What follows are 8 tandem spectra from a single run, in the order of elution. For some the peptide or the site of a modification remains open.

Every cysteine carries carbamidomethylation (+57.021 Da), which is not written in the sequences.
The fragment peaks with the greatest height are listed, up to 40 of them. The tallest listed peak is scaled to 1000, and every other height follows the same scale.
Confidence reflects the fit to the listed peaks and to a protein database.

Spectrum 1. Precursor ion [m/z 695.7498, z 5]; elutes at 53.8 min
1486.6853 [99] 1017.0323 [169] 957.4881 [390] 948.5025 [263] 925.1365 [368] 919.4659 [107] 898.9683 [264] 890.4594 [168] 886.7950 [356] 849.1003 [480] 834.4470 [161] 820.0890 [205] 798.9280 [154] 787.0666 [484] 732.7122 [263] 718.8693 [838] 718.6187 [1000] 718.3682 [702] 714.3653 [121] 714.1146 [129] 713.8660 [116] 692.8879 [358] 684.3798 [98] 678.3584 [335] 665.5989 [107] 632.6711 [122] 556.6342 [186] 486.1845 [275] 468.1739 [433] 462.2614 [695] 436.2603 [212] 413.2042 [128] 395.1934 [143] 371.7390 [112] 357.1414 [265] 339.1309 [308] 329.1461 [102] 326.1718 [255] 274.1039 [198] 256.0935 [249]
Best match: ETGSEVPDLSVYYHVEAPDERLDELANRLR via the M+2 peak, 99%
Formula: C150H234N42O53
Precursor neutral mass: 3473.713 Da (M+2 peak)
Peak assignments:
1486.6853 [99](unknown) 1017.0323 [169](y17++) 957.4881 [390](y24+++) 948.5025 [263](y16++) 925.1365 [368](y23+++) 919.4659 [107](unknown) 898.9683 [264](y15++) 890.4594 [168](y15-NH3++) 886.7950 [356](y22+++) 849.1003 [480](y21+++) 834.4470 [161](y14++) 820.0890 [205](y20+++) 798.9280 [154](y13++) 787.0666 [484](y19+++) 732.7122 [263](y18+++) 718.8693 [838](unknown) 718.6187 [1000](unknown) 718.3682 [702](unknown) 714.3653 [121](unknown) 714.1146 [129](unknown) 713.8660 [116](unknown) 692.8879 [358](y11++) 684.3798 [98](y11-NH3++) 678.3584 [335](y17+++) 665.5989 [107](unknown) 632.6711 [122](y16+++) 556.6342 [186](y14+++) 486.1845 [275](b5-H2O) 468.1739 [433](unknown) 462.2614 [695](y11+++) 436.2603 [212](y7++) 413.2042 [128](SEVP internal) 395.1934 [143](unknown) 371.7390 [112](y6++) 357.1414 [265](b4-H2O) 339.1309 [308](unknown) 329.1461 [102](unknown) 326.1718 [255](EVP internal) 274.1039 [198](GSE internal) 256.0935 [249](GSE-H2O internal)

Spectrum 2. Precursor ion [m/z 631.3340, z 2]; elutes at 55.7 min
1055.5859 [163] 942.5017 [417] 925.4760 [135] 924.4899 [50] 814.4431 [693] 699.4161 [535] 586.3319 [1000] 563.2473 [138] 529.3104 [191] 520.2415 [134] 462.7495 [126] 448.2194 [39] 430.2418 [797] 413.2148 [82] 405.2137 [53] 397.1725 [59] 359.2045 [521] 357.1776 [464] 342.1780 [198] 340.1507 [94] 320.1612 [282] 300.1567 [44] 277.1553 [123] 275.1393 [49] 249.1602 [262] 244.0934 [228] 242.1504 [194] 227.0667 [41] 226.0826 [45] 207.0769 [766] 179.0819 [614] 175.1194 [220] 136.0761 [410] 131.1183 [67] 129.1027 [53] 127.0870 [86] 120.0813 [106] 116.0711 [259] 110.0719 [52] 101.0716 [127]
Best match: [Carbamyl]-YLQDLGVAPSR, 90%
Formula: C55H88N16O18
Precursor neutral mass: 1260.653 Da
Peak assignments:
1055.5859 [163](y10) 942.5017 [417](y9) 925.4760 [135](y9-NH3) 924.4899 [50](y9-H2O) 814.4431 [693](y8) 699.4161 [535](y7) 586.3319 [1000](y6) 563.2473 [138](b4) 529.3104 [191](y5) 520.2415 [134](unknown) 462.7495 [126](y9-H2O++) 448.2194 [39](b3) 430.2418 [797](y4) 413.2148 [82](y4-NH3) 405.2137 [53](unknown) 397.1725 [59](unknown) 359.2045 [521](y3) 357.1776 [464](LQD internal) 342.1780 [198](y3-NH3) 340.1507 [94](unknown) 320.1612 [282](b2) 300.1567 [44](unknown) 277.1553 [123](unknown) 275.1393 [49](unknown) 249.1602 [262](unknown) 244.0934 [228](QD internal) 242.1504 [194](LQ internal) 227.0667 [41](unknown) 226.0826 [45](unknown) 207.0769 [766](b1) 179.0819 [614](a1) 175.1194 [220](y1) 136.0761 [410](Y immonium) 131.1183 [67](unknown) 129.1027 [53](unknown) 127.0870 [86](unknown) 120.0813 [106](unknown) 116.0711 [259](unknown) 110.0719 [52](unknown) 101.0716 [127](Q immonium)

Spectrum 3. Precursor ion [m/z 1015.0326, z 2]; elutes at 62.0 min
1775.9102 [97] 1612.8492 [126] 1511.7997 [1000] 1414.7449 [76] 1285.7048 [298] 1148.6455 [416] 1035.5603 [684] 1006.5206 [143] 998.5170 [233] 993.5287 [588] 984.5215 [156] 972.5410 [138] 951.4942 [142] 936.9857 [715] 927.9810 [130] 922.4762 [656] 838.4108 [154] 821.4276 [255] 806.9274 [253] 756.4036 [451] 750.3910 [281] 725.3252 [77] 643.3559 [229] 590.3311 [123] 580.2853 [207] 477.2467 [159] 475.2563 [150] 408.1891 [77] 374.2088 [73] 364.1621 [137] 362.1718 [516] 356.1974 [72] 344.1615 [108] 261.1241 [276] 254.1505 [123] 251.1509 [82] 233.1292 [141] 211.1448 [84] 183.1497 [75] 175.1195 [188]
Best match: [Carbamyl]-LPYTPEHLITAGIGYANR, 80%
Precursor neutral mass: 2028.051 Da
Peak assignments:
1775.9102 [97](y16) 1612.8492 [126](y15) 1511.7997 [1000](y14) 1414.7449 [76](y13) 1285.7048 [298](y12) 1148.6455 [416](y11) 1035.5603 [684](y10) 1006.5206 [143](precursor-NH3++) 998.5170 [233](unknown) 993.5287 [588](unknown) 984.5215 [156](unknown) 972.5410 [138](unknown) 951.4942 [142](unknown) 936.9857 [715](y17++) 927.9810 [130](b17++) 922.4762 [656](y9) 838.4108 [154](unknown) 821.4276 [255](y8) 806.9274 [253](y15++) 756.4036 [451](y14++) 750.3910 [281](y7) 725.3252 [77](PYTPEH internal) 643.3559 [229](y12++) 590.3311 [123](PEHLI internal) 580.2853 [207](y5) 477.2467 [159](PEHL internal) 475.2563 [150](unknown) 408.1891 [77](unknown) 374.2088 [73](unknown) 364.1621 [137](PEH internal) 362.1718 [516](PYT internal) 356.1974 [72](unknown) 344.1615 [108](PYT-H2O internal) 261.1241 [276](PY internal) 254.1505 [123](b2) 251.1509 [82](HL internal) 233.1292 [141](PY-CO internal) 211.1448 [84](unknown) 183.1497 [75](unknown) 175.1195 [188](y1)

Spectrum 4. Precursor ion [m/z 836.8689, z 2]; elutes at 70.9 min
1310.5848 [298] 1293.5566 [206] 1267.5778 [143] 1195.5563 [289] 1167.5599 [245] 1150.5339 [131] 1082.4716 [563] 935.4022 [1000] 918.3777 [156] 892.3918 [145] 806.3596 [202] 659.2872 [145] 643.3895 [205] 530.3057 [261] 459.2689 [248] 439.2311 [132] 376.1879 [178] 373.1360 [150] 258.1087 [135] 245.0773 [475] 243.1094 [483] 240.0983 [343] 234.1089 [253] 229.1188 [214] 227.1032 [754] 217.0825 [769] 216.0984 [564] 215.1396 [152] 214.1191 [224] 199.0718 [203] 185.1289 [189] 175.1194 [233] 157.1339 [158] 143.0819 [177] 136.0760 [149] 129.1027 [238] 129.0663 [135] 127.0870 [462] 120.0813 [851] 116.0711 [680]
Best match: [Carbamyl]-GWRDTFEFLDEQS, 85%
Formula: C74H101N19O26
Precursor neutral mass: 1671.723 Da
Peak assignments:
1310.5848 [298](b10) 1293.5566 [206](b10-NH3) 1267.5778 [143](unknown) 1195.5563 [289](b9) 1167.5599 [245](a9) 1150.5339 [131](unknown) 1082.4716 [563](b8) 935.4022 [1000](b7) 918.3777 [156](b7-NH3) 892.3918 [145](unknown) 806.3596 [202](b6) 659.2872 [145](b5) 643.3895 [205](unknown) 530.3057 [261](unknown) 459.2689 [248](unknown) 439.2311 [132](unknown) 376.1879 [178](FLD internal) 373.1360 [150](DEQ internal) 258.1087 [135](EQ internal) 245.0773 [475](DE internal) 243.1094 [483](unknown) 240.0983 [343](EQ-H2O internal) 234.1089 [253](y2) 229.1188 [214](LD internal) 227.1032 [754](unknown) 217.0825 [769](y2-NH3) 216.0984 [564](y2-H2O) 215.1396 [152](unknown) 214.1191 [224](unknown) 199.0718 [203](unknown) 185.1289 [189](unknown) 175.1194 [233](unknown) 157.1339 [158](unknown) 143.0819 [177](unknown) 136.0760 [149](unknown) 129.1027 [238](unknown) 129.0663 [135](unknown) 127.0870 [462](unknown) 120.0813 [851](F immonium) 116.0711 [680](unknown)

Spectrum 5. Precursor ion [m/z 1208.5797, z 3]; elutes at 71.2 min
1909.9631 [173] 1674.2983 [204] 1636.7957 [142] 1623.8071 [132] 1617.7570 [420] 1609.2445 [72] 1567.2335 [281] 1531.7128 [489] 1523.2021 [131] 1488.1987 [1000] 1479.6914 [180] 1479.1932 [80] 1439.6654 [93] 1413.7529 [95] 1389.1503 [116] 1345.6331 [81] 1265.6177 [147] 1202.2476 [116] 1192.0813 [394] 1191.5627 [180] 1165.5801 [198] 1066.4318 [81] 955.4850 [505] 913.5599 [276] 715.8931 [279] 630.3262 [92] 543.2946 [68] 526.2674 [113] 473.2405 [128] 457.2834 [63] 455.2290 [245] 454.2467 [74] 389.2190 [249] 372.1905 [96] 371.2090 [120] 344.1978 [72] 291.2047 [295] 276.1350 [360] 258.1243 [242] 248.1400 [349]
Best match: QFITASPTSCFPNFDACFTPFASDLEILNRR via the M+1 peak, 90%
Formula: C162H240N42O49S2
Precursor neutral mass: 3622.717 Da (M+1 peak)
Peak assignments:
1909.9631 [173](y16) 1674.2983 [204](y29++) 1636.7957 [142](unknown) 1623.8071 [132](unknown) 1617.7570 [420](y28++) 1609.2445 [72](y28-NH3++) 1567.2335 [281](y27++) 1531.7128 [489](y26++) 1523.2021 [131](y26-NH3++) 1488.1987 [1000](y25++) 1479.6914 [180](y25-NH3++) 1479.1932 [80](y25-H2O++) 1439.6654 [93](y24++) 1413.7529 [95](y12-NH3) 1389.1503 [116](y23++) 1345.6331 [81](y22++) 1265.6177 [147](y21++) 1202.2476 [116](precursor-H2O+++) 1192.0813 [394](y20++) 1191.5627 [180](unknown) 1165.5801 [198](unknown) 1066.4318 [81](unknown) 955.4850 [505](y16++) 913.5599 [276](y7) 715.8931 [279](y12++) 630.3262 [92](b6-H2O) 543.2946 [68](b5-H2O) 526.2674 [113](unknown) 473.2405 [128](b4-NH3) 457.2834 [63](y7++) 455.2290 [245](unknown) 454.2467 [74](unknown) 389.2190 [249](b3) 372.1905 [96](b3-NH3) 371.2090 [120](b3-H2O) 344.1978 [72](unknown) 291.2047 [295](unknown) 276.1350 [360](b2) 258.1243 [242](b2-H2O) 248.1400 [349](a2)

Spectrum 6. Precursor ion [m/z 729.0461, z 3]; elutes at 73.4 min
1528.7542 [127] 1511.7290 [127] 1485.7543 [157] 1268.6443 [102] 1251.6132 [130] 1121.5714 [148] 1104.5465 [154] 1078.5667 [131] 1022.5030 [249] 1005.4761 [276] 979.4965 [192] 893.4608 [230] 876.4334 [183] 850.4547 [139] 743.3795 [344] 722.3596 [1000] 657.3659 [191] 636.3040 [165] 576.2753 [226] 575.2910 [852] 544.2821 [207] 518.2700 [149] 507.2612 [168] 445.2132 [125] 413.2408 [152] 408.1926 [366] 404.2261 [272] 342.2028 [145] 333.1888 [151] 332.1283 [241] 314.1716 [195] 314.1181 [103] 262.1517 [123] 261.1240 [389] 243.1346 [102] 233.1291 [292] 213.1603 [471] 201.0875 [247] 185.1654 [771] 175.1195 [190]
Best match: VLEAMLPYFVEK[Carbamyl]FGNAASR, 90%
Formula: C100H153N25O28S
Precursor neutral mass: 2184.116 Da
Peak assignments:
1528.7542 [127](y13) 1511.7290 [127](y13-NH3) 1485.7543 [157](unknown) 1268.6443 [102](y11) 1251.6132 [130](y11-NH3) 1121.5714 [148](y10) 1104.5465 [154](y10-NH3) 1078.5667 [131](unknown) 1022.5030 [249](y9) 1005.4761 [276](y9-NH3) 979.4965 [192](unknown) 893.4608 [230](y8) 876.4334 [183](y8-NH3) 850.4547 [139](unknown) 743.3795 [344](unknown) 722.3596 [1000](y7) 657.3659 [191](b6) 636.3040 [165](PYFVE internal) 576.2753 [226](unknown) 575.2910 [852](y6) 544.2821 [207](b5) 518.2700 [149](y5) 507.2612 [168](PYFV internal) 445.2132 [125](LEAM internal) 413.2408 [152](b4) 408.1926 [366](PYF internal) 404.2261 [272](y4) 342.2028 [145](b3) 333.1888 [151](y3) 332.1283 [241](EAM internal) 314.1716 [195](LEA internal) 314.1181 [103](EAM-H2O internal) 262.1517 [123](y2) 261.1240 [389](PY internal) 243.1346 [102](LE internal) 233.1291 [292](PY-CO internal) 213.1603 [471](b2) 201.0875 [247](EA internal) 185.1654 [771](a2) 175.1195 [190](y1)

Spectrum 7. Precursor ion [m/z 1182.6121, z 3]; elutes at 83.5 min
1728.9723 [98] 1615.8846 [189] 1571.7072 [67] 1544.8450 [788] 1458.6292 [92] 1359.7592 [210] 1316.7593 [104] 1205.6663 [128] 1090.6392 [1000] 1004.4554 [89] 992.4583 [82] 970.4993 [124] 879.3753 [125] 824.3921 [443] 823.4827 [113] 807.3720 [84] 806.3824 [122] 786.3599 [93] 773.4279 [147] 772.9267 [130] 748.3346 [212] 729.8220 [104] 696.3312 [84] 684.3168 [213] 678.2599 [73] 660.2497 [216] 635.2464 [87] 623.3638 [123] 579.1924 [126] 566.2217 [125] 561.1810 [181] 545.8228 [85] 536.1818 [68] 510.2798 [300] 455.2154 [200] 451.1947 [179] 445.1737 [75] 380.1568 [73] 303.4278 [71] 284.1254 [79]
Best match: QGGGPADLQPYDCVLMLLAPLEDPGLTVLPTHR via the M+2 peak, 90%
Formula: C157H251N41O48S2
Precursor neutral mass: 3544.814 Da (M+2 peak)
Peak assignments:
1728.9723 [98](y16) 1615.8846 [189](y15) 1571.7072 [67](b15) 1544.8450 [788](y14) 1458.6292 [92](b14) 1359.7592 [210](unknown) 1316.7593 [104](unknown) 1205.6663 [128](y11) 1090.6392 [1000](y10) 1004.4554 [89](unknown) 992.4583 [82](unknown) 970.4993 [124](unknown) 879.3753 [125](unknown) 824.3921 [443](b9) 823.4827 [113](y7) 807.3720 [84](b9-NH3) 806.3824 [122](b9-H2O) 786.3599 [93](unknown) 773.4279 [147](y14++ 13C) 772.9267 [130](y14++) 748.3346 [212](PYDCVL internal) 729.8220 [104](unknown) 696.3312 [84](b8) 684.3168 [213](unknown) 678.2599 [73](unknown) 660.2497 [216](unknown) 635.2464 [87](PYDCV internal) 623.3638 [123](y5) 579.1924 [126](unknown) 566.2217 [125](b7-NH3) 561.1810 [181](unknown) 545.8228 [85](y10++) 536.1818 [68](PYDC internal) 510.2798 [300](y4) 455.2154 [200](PLED internal) 451.1947 [179](b6-NH3) 445.1737 [75](unknown) 380.1568 [73](b5-NH3) 303.4278 [71](unknown) 284.1254 [79](PAD internal)

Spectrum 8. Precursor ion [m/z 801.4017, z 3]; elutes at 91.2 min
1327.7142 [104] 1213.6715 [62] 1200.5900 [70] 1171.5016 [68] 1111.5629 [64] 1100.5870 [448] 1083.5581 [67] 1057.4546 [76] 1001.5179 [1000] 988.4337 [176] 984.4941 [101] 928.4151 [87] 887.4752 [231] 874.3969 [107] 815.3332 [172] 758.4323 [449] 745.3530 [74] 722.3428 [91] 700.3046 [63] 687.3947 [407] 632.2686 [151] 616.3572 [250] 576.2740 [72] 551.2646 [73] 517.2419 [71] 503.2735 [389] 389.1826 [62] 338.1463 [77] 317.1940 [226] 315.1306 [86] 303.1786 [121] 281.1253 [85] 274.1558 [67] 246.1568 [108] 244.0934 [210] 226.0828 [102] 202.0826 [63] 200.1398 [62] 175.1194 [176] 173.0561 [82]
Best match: [Carbamyl]-GTPGFSGADLENLVNEAALWAAR, 80%
Precursor neutral mass: 2401.183 Da
Peak assignments:
1327.7142 [104](y12) 1213.6715 [62](y11) 1200.5900 [70](unknown) 1171.5016 [68](b12-H2O) 1111.5629 [64](unknown) 1100.5870 [448](y10) 1083.5581 [67](y10-NH3) 1057.4546 [76](b11-H2O) 1001.5179 [1000](y9) 988.4337 [176](unknown) 984.4941 [101](y9-NH3) 928.4151 [87](b10-H2O) 887.4752 [231](y8) 874.3969 [107](unknown) 815.3332 [172](b9-H2O) 758.4323 [449](y7) 745.3530 [74](unknown) 722.3428 [91](unknown) 700.3046 [63](b8-H2O) 687.3947 [407](y6) 632.2686 [151](unknown) 616.3572 [250](y5) 576.2740 [72](unknown) 551.2646 [73](unknown) 517.2419 [71](PGFSGA internal) 503.2735 [389](y4) 389.1826 [62](PGFS internal) 338.1463 [77](b4-H2O) 317.1940 [226](y3) 315.1306 [86](NEA internal) 303.1786 [121](unknown) 281.1253 [85](b3-H2O) 274.1558 [67](unknown) 246.1568 [108](y2) 244.0934 [210](EN internal) 226.0828 [102](EN-H2O internal) 202.0826 [63](b2) 200.1398 [62](unknown) 175.1194 [176](y1) 173.0561 [82](unknown)

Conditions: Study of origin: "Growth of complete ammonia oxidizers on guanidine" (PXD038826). organism=Candidatus Nitrospira inopinata. Proteins were digested with trypsin. Recorded with HCD fragmentation (instrument: Q Exactive HF).